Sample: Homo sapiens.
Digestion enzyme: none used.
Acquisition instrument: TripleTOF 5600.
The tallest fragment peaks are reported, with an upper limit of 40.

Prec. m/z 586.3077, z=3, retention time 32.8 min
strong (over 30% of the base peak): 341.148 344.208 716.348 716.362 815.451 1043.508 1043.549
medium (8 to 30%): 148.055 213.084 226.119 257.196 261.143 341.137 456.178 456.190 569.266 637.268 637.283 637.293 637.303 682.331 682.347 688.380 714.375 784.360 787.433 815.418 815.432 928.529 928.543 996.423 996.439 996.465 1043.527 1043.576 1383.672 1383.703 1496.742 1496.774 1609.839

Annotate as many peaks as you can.
y1 +E at 148.055, y2 +L at 261.143, y6 at 714.375, b6 at 716.362, b7 +V at 815.432, b8 +I at 928.529, b9 +D at 1043.527, b12 +PQD at 1383.672, b13 +L at 1496.774, b14 +L at 1609.839, a7 at 787.433, int. DPQ at 341.148, int. DPQD at 456.178

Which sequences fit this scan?
SIRETEVIDPQDLLE, very strong, 99%

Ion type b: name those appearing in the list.
b6, b7, b8, b9, b12, b13 and b14.

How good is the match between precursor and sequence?
The calculated m/z is 586.3036, so the error is +6.9 ppm.